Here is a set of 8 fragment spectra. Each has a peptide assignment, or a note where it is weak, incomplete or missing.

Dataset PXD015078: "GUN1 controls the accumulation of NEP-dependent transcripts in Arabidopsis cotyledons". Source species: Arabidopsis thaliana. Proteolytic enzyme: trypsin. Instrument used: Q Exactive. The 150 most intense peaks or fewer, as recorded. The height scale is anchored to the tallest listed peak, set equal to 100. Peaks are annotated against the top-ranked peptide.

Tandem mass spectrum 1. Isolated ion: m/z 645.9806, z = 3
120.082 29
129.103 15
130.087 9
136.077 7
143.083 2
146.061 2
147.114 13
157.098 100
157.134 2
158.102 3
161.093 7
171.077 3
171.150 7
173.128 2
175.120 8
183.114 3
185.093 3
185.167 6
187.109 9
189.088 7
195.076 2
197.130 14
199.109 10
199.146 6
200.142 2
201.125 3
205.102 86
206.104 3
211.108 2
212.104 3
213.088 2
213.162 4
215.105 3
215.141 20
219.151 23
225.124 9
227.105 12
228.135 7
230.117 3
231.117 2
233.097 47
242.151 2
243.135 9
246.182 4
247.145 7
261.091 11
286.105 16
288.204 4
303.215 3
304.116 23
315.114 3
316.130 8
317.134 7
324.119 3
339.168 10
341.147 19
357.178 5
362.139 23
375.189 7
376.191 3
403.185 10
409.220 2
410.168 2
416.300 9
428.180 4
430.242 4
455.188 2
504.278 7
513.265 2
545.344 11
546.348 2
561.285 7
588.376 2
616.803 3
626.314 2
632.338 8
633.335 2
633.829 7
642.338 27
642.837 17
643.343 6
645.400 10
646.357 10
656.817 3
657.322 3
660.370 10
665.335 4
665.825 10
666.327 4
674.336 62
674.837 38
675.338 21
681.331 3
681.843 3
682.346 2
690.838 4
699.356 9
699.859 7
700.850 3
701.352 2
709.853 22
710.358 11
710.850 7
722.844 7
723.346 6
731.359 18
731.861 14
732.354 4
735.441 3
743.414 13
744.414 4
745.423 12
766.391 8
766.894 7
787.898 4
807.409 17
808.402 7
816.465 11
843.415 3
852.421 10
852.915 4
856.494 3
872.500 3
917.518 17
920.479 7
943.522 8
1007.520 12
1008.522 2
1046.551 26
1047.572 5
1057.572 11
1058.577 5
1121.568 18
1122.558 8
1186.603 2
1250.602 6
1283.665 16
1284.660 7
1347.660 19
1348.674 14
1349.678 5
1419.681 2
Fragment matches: 129.10 = y1-H2O | 130.09 = y1-NH3 | 147.11 = y1 | 200.14 = y3-NH3²⁺ | 205.10 = a2 | 206.10 = a2 isotope | 233.10 = b2 | 303.22 = y2 | 339.17 = int. EIN-H2O | 341.15 = int. NPE | 357.18 = int. EIN | 362.14 = b3 | 416.30 = y3 | 428.18 = int. PENS | 455.19 = int. NPEN | 545.34 = y4 | 546.35 = y4 isotope | 561.29 = y9²⁺ | 616.80 = y10-H2O²⁺ | 642.34 = y11-CH4SO²⁺ | 642.84 = y11-CH4SO²⁺ isotope | 643.34 = y11-CH4SO²⁺ 2nd isotope | 660.37 = y5 | 665.34 = y11-H2O²⁺ | 665.83 = y11-NH3²⁺ | 666.33 = y11-NH3²⁺ isotope | 674.34 = y11²⁺ | 674.84 = y11²⁺ isotope | 675.34 = y11²⁺ 2nd isotope | 699.36 = y12-CH4SO²⁺ | 699.86 = y12-CH4SO²⁺ isotope | 722.84 = y12-NH3²⁺ | 723.35 = y12-NH3²⁺ isotope | 731.36 = y12²⁺ | 731.86 = y12²⁺ isotope | 787.90 = y13²⁺ | 807.41 = y6 | 843.42 = y14-H2O²⁺ | 852.42 = y14²⁺ | 852.92 = y14²⁺ isotope | 856.49 = y7-CH4SO | 920.48 = y7 | 943.52 = y8-CH4SO | 1007.52 = y8 | 1008.52 = y8 isotope | 1057.57 = y9-CH4SO | 1058.58 = y9-CH4SO isotope | 1121.57 = y9 | 1250.60 = y10 | 1283.67 = y11-CH4SO | 1284.66 = y11-CH4SO isotope | 1347.66 = y11 | 1348.67 = y11 isotope | 1349.68 = y11 2nd isotope
Matches: {"TMEINPENSIM[Oxidation]DELRK": "99%"}
PTMs: oxidation on M11
Monoisotopic mass: 1934.9078 Da
Precursor error: +6.3 ppm

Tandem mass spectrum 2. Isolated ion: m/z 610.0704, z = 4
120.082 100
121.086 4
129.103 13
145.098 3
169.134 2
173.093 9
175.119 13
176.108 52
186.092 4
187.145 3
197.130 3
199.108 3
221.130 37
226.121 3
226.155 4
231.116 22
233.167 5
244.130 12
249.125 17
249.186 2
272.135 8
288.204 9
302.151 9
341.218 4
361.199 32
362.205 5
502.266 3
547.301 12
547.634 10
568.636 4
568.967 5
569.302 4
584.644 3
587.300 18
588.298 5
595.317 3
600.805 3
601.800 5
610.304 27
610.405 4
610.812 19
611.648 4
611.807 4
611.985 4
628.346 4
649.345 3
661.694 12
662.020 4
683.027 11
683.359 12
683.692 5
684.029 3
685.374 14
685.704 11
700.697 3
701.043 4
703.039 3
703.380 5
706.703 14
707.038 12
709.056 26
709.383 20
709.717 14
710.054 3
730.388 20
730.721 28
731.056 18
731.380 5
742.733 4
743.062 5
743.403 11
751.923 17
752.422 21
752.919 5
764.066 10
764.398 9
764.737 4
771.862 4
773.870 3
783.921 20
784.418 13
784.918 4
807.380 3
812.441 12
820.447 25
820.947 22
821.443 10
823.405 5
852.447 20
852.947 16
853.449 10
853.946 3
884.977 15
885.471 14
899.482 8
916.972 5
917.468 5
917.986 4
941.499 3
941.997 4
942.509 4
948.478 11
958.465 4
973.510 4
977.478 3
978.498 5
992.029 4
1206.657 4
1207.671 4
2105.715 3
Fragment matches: 120.08 = F immonium | 121.09 = F immonium isotope | 145.10 = int. TA-CO | 173.09 = int. TA | 175.12 = y1 | 221.13 = a2 | 226.12 = int. TAA-H2O | 226.16 = int. PK | 231.12 = b2-H2O | 244.13 = int. TAA | 249.13 = b2 | 302.15 = b3-H2O | 361.20 = y2 | 362.21 = y2 isotope | 568.64 = y14³⁺ | 568.97 = y14³⁺ isotope | 569.30 = y14³⁺ 2nd isotope | 587.30 = y4 | 588.30 = y4 isotope | 595.32 = y10-NH3²⁺ | 649.35 = y16³⁺ | 683.03 = y17³⁺ | 683.36 = y17³⁺ isotope | 683.69 = y17³⁺ 2nd isotope | 684.03 = y17³⁺ 3rd isotope | 706.70 = y18³⁺ | 707.04 = y18³⁺ isotope | 730.39 = y19³⁺ | 730.72 = y19³⁺ isotope | 731.06 = y19³⁺ 2nd isotope | 751.92 = y13-CH4SO²⁺ | 752.42 = y13-CH4SO²⁺ isotope | 752.92 = y13-CH4SO²⁺ 2nd isotope | 764.07 = y20³⁺ | 764.40 = y20³⁺ isotope | 764.74 = y20³⁺ 2nd isotope | 783.92 = y13²⁺ | 784.42 = y13²⁺ isotope | 784.92 = y13²⁺ 2nd isotope | 812.44 = y6 | 820.45 = y14-CH4SO²⁺ | 820.95 = y14-CH4SO²⁺ isotope | 821.44 = y14-CH4SO²⁺ 2nd isotope | 852.45 = y14²⁺ | 852.95 = y14²⁺ isotope | 853.45 = y14²⁺ 2nd isotope | 853.95 = y14²⁺ 3rd isotope | 884.98 = y15-CH4SO²⁺ | 885.47 = y15-CH4SO²⁺ isotope | 899.48 = y7 | 916.97 = y15²⁺ | 917.47 = y15²⁺ isotope | 973.51 = y16²⁺ | 1206.66 = y10
Matches: {"FTAATLEHGM[Oxidation]RPPISPKPEWR": "99%"}
PTMs: oxidation on M10
Monoisotopic mass: 2436.2372 Da
Precursor error: +6.3 ppm

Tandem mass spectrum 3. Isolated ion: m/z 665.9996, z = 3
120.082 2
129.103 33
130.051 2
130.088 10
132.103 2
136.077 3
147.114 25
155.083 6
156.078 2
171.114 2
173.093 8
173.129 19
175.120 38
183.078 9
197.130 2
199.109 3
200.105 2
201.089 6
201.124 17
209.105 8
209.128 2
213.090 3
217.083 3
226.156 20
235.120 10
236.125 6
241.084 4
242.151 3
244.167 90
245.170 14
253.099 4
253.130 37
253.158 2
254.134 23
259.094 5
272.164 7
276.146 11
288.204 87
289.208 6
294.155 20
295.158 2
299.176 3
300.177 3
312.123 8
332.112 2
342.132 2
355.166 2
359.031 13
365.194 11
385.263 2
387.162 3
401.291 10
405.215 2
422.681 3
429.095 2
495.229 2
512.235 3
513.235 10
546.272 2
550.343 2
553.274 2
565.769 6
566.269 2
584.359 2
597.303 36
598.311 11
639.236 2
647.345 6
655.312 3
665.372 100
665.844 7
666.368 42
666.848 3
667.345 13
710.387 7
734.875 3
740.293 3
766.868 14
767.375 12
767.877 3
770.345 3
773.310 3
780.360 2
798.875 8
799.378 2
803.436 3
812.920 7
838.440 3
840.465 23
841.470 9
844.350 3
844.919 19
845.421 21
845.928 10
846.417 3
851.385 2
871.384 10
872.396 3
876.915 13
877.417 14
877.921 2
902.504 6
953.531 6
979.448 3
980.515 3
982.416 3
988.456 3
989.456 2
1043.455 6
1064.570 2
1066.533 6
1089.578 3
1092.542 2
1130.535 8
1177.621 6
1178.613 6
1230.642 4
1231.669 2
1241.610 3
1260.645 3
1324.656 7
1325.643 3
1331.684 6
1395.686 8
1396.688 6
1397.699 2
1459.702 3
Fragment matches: 129.10 = a2 | 130.09 = y1-NH3 | 147.11 = y1 | 226.16 = y2-H2O | 244.17 = y2 | 245.17 = y2 isotope | 276.15 = b3-H2O | 294.16 = b3 | 295.16 = b3 isotope | 365.19 = b4 | 387.16 = b8²⁺ | 422.68 = b9²⁺ | 512.24 = b5 | 597.30 = int. PIRDD | 598.31 = int. PIRDD isotope | 773.31 = b8 | 840.47 = y7 | 841.47 = y7 isotope | 844.35 = b9 | 851.39 = b10-CH4SO | 876.92 = b17²⁺ | 877.42 = b17²⁺ isotope | 877.92 = b17²⁺ 2nd isotope | 953.53 = y8 | 979.45 = b11-CH4SO | 1043.46 = b11 | 1064.57 = y9-NH3
Matches: {"GVHAM[Oxidation]GGM[Oxidation]AAQIPIRDDPK": "99%"}
PTMs: oxidation on M5 and oxidation on M8
Monoisotopic mass: 1994.9666 Da
Precursor error: +5.2 ppm

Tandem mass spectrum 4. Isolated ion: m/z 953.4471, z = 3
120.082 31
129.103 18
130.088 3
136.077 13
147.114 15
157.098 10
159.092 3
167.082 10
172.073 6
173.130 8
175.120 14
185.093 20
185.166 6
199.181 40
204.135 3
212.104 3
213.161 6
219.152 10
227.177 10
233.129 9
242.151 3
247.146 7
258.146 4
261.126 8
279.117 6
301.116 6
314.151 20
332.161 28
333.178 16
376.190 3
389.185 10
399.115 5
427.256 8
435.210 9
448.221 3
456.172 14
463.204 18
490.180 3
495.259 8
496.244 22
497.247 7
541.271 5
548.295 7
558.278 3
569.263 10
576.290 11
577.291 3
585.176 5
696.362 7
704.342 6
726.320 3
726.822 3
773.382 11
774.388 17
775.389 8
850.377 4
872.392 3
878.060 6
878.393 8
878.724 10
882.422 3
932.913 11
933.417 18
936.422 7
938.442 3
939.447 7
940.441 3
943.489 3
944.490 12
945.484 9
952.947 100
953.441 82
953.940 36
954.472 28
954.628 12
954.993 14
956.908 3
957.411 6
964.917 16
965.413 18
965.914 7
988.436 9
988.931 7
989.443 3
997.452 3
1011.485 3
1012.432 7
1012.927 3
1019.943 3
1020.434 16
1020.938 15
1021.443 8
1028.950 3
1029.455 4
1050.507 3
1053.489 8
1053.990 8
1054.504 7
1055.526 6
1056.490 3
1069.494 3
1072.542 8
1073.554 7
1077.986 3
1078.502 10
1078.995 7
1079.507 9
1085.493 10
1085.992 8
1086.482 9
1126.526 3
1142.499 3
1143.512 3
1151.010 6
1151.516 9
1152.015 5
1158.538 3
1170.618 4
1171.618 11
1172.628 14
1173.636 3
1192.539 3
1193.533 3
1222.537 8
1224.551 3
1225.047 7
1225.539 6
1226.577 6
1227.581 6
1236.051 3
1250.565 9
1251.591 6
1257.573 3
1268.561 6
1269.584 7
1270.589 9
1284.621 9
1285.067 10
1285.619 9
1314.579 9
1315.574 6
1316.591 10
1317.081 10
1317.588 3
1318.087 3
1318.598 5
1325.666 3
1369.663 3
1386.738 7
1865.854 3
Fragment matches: 120.08 = F immonium | 129.10 = y1-H2O | 130.09 = y1-NH3 | 136.08 = Y immonium | 147.11 = y1 | 199.18 = a2 | 227.18 = b2 | 258.15 = y2-H2O | 314.15 = int. PSF-H2O | 332.16 = int. PSF | 333.18 = y3 | 463.20 = int. PSFM | 496.24 = y4 | 497.25 = y4 isotope | 576.29 = int. PSFML | 577.29 = int. PSFML isotope | 696.36 = y6 | 726.32 = y14²⁺ | 726.82 = y14²⁺ isotope | 850.38 = y16²⁺ | 878.06 = y25³⁺ | 878.39 = y25³⁺ isotope | 878.72 = y25³⁺ 2nd isotope | 882.42 = y8 | 932.91 = y19-CH4SO²⁺ | 933.42 = y19-CH4SO²⁺ isotope | 939.45 = y9 | 964.92 = y19²⁺ | 965.41 = y19²⁺ isotope | 965.91 = y19²⁺ 2nd isotope | 1019.94 = y20-H2O²⁺ | 1020.43 = y20-NH3²⁺ | 1020.94 = y20-NH3²⁺ isotope | 1021.44 = y20-NH3²⁺ 2nd isotope | 1028.95 = y20²⁺ | 1029.46 = y20²⁺ isotope | 1053.49 = y21-CH4SO²⁺ | 1053.99 = y21-CH4SO²⁺ isotope | 1079.51 = y11-CH4SO | 1085.49 = y21²⁺ | 1085.99 = y21²⁺ isotope | 1142.50 = y22-NH3²⁺ | 1143.51 = y11 | 1151.01 = y22²⁺ | 1151.52 = y22²⁺ isotope | 1152.02 = y22²⁺ 2nd isotope | 1192.54 = y23-CH4SO²⁺ | 1224.55 = y23²⁺ | 1225.05 = y23²⁺ isotope | 1225.54 = y23²⁺ 2nd isotope | 1314.58 = y13 | 1315.57 = y13 isotope | 1316.59 = y25²⁺
Matches: {"IIPSFMLQGGDFTHGNGM[Oxidation]GGESIYGEK": "99%"}
PTMs: oxidation on M18
Monoisotopic mass: 2857.3051 Da
Precursor error: +5.0 ppm

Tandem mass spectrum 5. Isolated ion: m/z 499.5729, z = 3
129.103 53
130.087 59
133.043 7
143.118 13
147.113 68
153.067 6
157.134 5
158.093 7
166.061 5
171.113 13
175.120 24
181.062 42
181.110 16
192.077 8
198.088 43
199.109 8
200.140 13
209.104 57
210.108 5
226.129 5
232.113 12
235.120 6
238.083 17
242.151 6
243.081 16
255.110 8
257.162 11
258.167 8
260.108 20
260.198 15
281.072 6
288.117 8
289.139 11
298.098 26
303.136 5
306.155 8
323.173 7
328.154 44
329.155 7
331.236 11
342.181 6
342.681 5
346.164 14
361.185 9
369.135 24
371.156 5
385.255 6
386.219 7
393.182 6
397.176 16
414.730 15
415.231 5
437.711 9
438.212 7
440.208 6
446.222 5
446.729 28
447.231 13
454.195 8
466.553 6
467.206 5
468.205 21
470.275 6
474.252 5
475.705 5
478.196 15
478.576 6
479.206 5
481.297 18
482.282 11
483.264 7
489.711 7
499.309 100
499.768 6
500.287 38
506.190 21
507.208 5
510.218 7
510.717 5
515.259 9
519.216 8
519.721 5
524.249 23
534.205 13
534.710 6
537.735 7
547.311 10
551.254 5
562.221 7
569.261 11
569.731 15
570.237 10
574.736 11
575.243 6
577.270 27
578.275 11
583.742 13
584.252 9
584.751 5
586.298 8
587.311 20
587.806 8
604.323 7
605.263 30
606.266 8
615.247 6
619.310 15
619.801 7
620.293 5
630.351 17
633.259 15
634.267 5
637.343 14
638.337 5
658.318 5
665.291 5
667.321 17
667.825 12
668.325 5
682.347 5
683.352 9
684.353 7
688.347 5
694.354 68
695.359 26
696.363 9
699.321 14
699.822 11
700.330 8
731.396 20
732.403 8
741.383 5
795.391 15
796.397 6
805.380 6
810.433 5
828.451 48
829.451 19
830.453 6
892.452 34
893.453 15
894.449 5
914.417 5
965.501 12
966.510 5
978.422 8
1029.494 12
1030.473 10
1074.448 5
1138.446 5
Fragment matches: 129.10 = y1-H2O | 130.09 = y1-NH3 | 133.04 = C(cam) immonium | 147.11 = y1 | 232.11 = a2 | 260.11 = b2 | 260.20 = y2 | 303.14 = b5²⁺ | 306.16 = int. AHP | 331.24 = y3 | 346.16 = int. HAH | 369.14 = int. C[Carbamidomethyl]HA | 393.18 = b7-H2O²⁺ | 414.73 = y8-CH4SO²⁺ | 415.23 = y8-CH4SO²⁺ isotope | 440.21 = a4 | 446.73 = y8²⁺ | 447.23 = y8²⁺ isotope | 466.55 = y12³⁺ | 468.21 = b4 | 475.71 = b8²⁺ | 510.22 = b9-H2O²⁺ | 510.72 = b9-H2O²⁺ isotope | 515.26 = y9²⁺ | 519.22 = b9²⁺ | 519.72 = b9²⁺ isotope | 547.31 = y5 | 562.22 = int. PTM[Oxidation]SE | 574.74 = b10-H2O²⁺ | 575.24 = b10-H2O²⁺ isotope | 577.27 = a5 | 578.28 = a5 isotope | 583.74 = b10²⁺ | 587.31 = y11-CH4SO²⁺ | 605.26 = b5 | 606.27 = b5 isotope | 619.31 = y11²⁺ | 630.35 = y6-CH4SO | 633.26 = int. PTM[Oxidation]SEA | 634.27 = int. PTM[Oxidation]SEA isotope | 667.32 = y12-CH4SO²⁺ | 667.83 = y12-CH4SO²⁺ isotope | 668.33 = y12-CH4SO²⁺ 2nd isotope | 694.35 = y6 | 695.36 = y6 isotope | 696.36 = y6 2nd isotope | 699.32 = y12²⁺ | 699.82 = y12²⁺ isotope | 700.33 = y12²⁺ 2nd isotope | 731.40 = y7-CH4SO | 732.40 = y7-CH4SO isotope | 795.39 = y7 | 796.40 = y7 isotope | 828.45 = y8-CH4SO | 829.45 = y8-CH4SO isotope | 830.45 = y8-CH4SO 2nd isotope | 892.45 = y8 | 893.45 = y8 isotope | 894.45 = y8 2nd isotope | 1029.49 = y9
Matches: {"VC[Carbamidomethyl]HAHPTM[Oxidation]SEALK": "50%", "VC[Carbamidomethyl]HAHPTM[Oxidation]SEAIK": "50%"}
The I/L forms fit the peaks equally well.

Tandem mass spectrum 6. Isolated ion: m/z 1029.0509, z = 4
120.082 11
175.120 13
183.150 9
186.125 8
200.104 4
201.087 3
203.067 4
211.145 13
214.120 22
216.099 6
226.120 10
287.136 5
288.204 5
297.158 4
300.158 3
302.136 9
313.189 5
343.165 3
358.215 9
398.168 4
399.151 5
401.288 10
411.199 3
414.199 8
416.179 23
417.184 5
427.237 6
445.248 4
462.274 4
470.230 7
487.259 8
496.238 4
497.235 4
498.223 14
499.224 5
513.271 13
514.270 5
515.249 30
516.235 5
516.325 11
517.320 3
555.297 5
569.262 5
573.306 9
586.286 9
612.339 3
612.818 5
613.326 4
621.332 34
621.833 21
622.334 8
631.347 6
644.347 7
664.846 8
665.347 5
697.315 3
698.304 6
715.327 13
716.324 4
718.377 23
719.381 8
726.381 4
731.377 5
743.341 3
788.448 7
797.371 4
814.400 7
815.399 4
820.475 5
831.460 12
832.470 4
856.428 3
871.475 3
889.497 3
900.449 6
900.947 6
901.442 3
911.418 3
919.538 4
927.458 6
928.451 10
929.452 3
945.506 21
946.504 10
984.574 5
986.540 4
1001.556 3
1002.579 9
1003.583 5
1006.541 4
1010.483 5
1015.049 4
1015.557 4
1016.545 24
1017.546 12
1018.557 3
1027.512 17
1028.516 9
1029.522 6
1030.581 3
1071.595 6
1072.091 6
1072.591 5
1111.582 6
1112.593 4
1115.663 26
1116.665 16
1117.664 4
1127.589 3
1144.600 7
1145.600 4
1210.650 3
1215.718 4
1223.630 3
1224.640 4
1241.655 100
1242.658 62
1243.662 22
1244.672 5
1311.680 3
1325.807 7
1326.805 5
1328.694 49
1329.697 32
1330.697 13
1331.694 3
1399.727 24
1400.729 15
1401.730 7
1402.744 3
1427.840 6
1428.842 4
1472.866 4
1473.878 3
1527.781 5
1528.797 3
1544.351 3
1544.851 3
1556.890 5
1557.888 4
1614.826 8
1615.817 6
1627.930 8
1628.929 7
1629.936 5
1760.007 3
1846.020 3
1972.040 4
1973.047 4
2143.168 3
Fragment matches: 120.08 = F immonium | 175.12 = y1 | 183.15 = int. LP-CO | 186.13 = int. VN-CO | 200.10 = int. QA | 201.09 = int. AE | 203.07 = b2 | 211.15 = int. LP | 214.12 = int. VN | 216.10 = int. SQ | 226.12 = int. PQ | 287.14 = int. SQA | 288.20 = y2 | 297.16 = int. PQA | 300.16 = int. VAE | 302.14 = b3 | 313.19 = int. VNV | 343.17 = int. EVN | 358.22 = int. PLF | 398.17 = b4-H2O | 399.15 = b4-NH3 | 401.29 = y3 | 411.20 = int. PQAN | 414.20 = int. NVAE | 416.18 = b4 | 417.18 = b4 isotope | 445.25 = int. PLFS | 497.24 = b5-H2O | 498.22 = b5-NH3 | 499.22 = b5-NH3 isotope | 515.25 = b5 | 516.33 = y4 | 569.26 = b6-NH3 | 573.31 = int. PLFSQ | 586.29 = b6 | 612.82 = y11-NH3²⁺ | 621.33 = y11²⁺ | 621.83 = y11²⁺ isotope | 622.33 = y11²⁺ 2nd isotope | 631.35 = y5 | 644.35 = int. PLFSQA | 664.85 = y12²⁺ | 665.35 = y12²⁺ isotope | 697.32 = b7-H2O | 698.30 = b7-NH3 | 715.33 = b7 | 716.32 = b7 isotope | 718.38 = y6 | 719.38 = y6 isotope | 797.37 = b8-NH3 | 814.40 = b8 | 815.40 = b8 isotope | 831.46 = y7 | 832.47 = y7 isotope | 900.45 = a9 | 911.42 = b9-NH3 | 928.45 = b9 | 929.45 = b9 isotope | 945.51 = y8 | 946.50 = y8 isotope | 1006.54 = b21-NH3²⁺ | 1010.48 = b10-NH3 | 1015.05 = b21²⁺ | 1015.56 = b21²⁺ isotope | 1016.55 = y9 | 1017.55 = y9 isotope | 1018.56 = y9 2nd isotope | 1071.60 = b22²⁺ | 1072.09 = b22²⁺ isotope | 1072.59 = b22²⁺ 2nd isotope | 1127.59 = y10-NH3 | 1144.60 = y10 | 1145.60 = y10 isotope | 1223.63 = b12 | 1224.64 = y11-NH3 | 1241.66 = y11 | 1242.66 = y11 isotope | 1243.66 = y11 2nd isotope | 1244.67 = y11 3rd isotope | 1311.68 = y12-NH3 | 1328.69 = y12 | 1329.70 = y12 isotope | 1330.70 = y12 2nd isotope | 1331.69 = y12 3rd isotope | 1399.73 = y13 | 1400.73 = y13 isotope | 1401.73 = y13 2nd isotope | 1402.74 = y13 3rd isotope | 1527.78 = y14 | 1528.80 = y14 isotope | 1614.83 = y15 | 1615.82 = y15 isotope | 1972.04 = y18 | 1973.05 = y18 isotope
Matches: {"SDVNVAEVNVPVVGGHAGITILPLFSQASPQANLSDDLIR": "99%"}
PTMs: none
Monoisotopic mass: 4112.1542 Da
Precursor error: +4.9 ppm

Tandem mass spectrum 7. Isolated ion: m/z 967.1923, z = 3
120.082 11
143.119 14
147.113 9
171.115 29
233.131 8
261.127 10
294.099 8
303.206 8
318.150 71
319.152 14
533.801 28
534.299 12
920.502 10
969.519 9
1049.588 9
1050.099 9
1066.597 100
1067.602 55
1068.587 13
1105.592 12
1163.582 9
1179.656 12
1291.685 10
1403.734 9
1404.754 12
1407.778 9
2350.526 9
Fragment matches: 143.12 = a2 | 147.11 = y1 | 171.12 = b2 | 233.13 = int. IM[Oxidation]-CO | 261.13 = int. IM[Oxidation] | 303.21 = y3 | 318.15 = b3 | 319.15 = b3 isotope | 533.80 = y11²⁺ | 534.30 = y11²⁺ isotope | 969.52 = y10 | 1049.59 = y20²⁺ | 1050.10 = y20²⁺ isotope | 1066.60 = y11 | 1067.60 = y11 isotope | 1179.66 = y12 | 1291.69 = y25²⁺ | 1407.78 = y14
Matches: {"GIM[Oxidation]LGADQPVILHMLDIPPAAEALNGVK": "90%"}
PTMs: oxidation on M3
Monoisotopic mass: 2898.5347 Da
Precursor error: +7.0 ppm

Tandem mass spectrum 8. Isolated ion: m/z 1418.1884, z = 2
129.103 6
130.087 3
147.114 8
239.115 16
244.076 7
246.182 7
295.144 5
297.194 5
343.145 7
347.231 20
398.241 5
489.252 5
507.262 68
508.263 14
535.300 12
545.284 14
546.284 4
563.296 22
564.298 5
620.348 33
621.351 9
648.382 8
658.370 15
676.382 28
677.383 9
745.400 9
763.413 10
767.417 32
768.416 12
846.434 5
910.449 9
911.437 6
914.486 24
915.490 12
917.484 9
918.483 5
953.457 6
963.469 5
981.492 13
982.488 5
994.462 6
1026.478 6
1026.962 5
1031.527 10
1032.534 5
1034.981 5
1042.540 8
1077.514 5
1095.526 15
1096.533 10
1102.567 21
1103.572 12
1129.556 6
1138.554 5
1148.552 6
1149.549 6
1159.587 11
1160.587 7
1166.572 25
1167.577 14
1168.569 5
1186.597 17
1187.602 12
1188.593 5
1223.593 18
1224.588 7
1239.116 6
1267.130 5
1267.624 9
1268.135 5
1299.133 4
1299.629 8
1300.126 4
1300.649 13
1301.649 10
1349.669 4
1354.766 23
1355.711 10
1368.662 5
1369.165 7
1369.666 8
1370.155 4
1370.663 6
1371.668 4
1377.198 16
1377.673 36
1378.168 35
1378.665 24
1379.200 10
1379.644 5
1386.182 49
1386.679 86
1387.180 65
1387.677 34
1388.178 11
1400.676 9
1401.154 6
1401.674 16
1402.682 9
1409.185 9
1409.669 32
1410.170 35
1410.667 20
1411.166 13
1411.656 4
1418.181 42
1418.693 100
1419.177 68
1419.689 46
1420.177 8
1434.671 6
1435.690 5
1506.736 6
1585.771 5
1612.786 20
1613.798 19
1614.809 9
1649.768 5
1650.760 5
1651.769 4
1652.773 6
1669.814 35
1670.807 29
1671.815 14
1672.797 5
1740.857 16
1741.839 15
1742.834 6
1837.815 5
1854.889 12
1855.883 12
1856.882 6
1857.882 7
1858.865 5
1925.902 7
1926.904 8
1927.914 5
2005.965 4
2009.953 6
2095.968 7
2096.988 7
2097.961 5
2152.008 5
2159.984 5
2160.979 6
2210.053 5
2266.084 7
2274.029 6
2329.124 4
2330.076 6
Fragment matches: 129.10 = y1-H2O | 130.09 = y1-NH3 | 147.11 = y1 | 239.12 = b2 | 246.18 = y2 | 295.14 = int. FF | 347.23 = y3 | 489.25 = y4-H2O | 507.26 = y4 | 508.26 = y4 isotope | 535.30 = a6 | 545.28 = b6-H2O | 546.28 = b6-H2O isotope | 563.30 = b6 | 564.30 = b6 isotope | 620.35 = y5 | 621.35 = y5 isotope | 648.38 = a7 | 658.37 = b7-H2O | 676.38 = b7 | 677.38 = b7 isotope | 745.40 = b8-H2O | 763.41 = b8 | 767.42 = y6 | 768.42 = y6 isotope | 910.45 = b9 | 914.49 = y7 | 915.49 = y7 isotope | 917.48 = b10-CH4SO | 918.48 = b10-CH4SO isotope | 963.47 = y18²⁺ | 981.49 = b10 | 982.49 = b10 isotope | 1026.48 = b21-NH3²⁺ | 1031.53 = b11-CH4SO | 1032.53 = b11-CH4SO isotope | 1034.98 = b21²⁺ | 1042.54 = y8 | 1077.51 = b11-H2O | 1095.53 = b11 | 1096.53 = b11 isotope | 1102.57 = b12-CH4SO | 1103.57 = b12-CH4SO isotope | 1129.56 = y9 | 1148.55 = b12-H2O | 1149.55 = b12-H2O isotope | 1159.59 = b13-CH4SO | 1160.59 = b13-CH4SO isotope | 1166.57 = b12 | 1167.58 = b12 isotope | 1186.60 = y10 | 1187.60 = y10 isotope | 1223.59 = b13 | 1224.59 = b13 isotope | 1267.13 = y25-CH4SO²⁺ | 1267.62 = y25-CH4SO²⁺ isotope | 1268.14 = y25-CH4SO²⁺ 2nd isotope | 1299.13 = y25²⁺ | 1299.63 = y25²⁺ isotope | 1300.13 = y25²⁺ 2nd isotope | 1300.65 = y11 | 1301.65 = y11 isotope | 1349.67 = y26²⁺ | 1386.18 = precursor-CH4SO²⁺ | 1386.68 = precursor-CH4SO²⁺ isotope | 1387.18 = precursor-CH4SO²⁺ 2nd isotope | 1387.68 = precursor-CH4SO²⁺ 3rd isotope | 1401.67 = y12 | 1402.68 = y12 isotope | 1409.19 = precursor-H2O²⁺ | 1409.67 = precursor-NH3²⁺ | 1410.17 = precursor-NH3²⁺ isotope | 1410.67 = precursor-NH3²⁺ 2nd isotope | 1411.17 = precursor-NH3²⁺ 3rd isotope | 1418.18 = precursor²⁺ | 1418.69 = precursor²⁺ isotope | 1434.67 = b15 | 1585.77 = b17-CH4SO | 1612.79 = y14 | 1613.80 = y14 isotope | 1614.81 = y14 2nd isotope | 1649.77 = b17 | 1650.76 = b17 isotope | 1651.77 = b17 2nd isotope | 1652.77 = y15-NH3 | 1669.81 = y15 | 1670.81 = y15 isotope | 1671.82 = y15 2nd isotope | 1740.86 = y16 | 1854.89 = y17 | 1855.88 = y17 isotope | 1856.88 = y17 2nd isotope | 1857.88 = b20-CH4SO | 1925.90 = y18 | 1926.90 = y18 isotope | 1927.91 = y18 2nd isotope | 2159.98 = y20 | 2160.98 = y20 isotope | 2329.12 = b23
Matches: {"HTGPGILSM[Oxidation]ANAGPNTNGSQFFIC[Carbamidomethyl]TVK": "99%"}
PTMs: oxidation on M9 and carbamidomethylation on C24
Monoisotopic mass: 2834.3480 Da
Precursor error: +5.0 ppm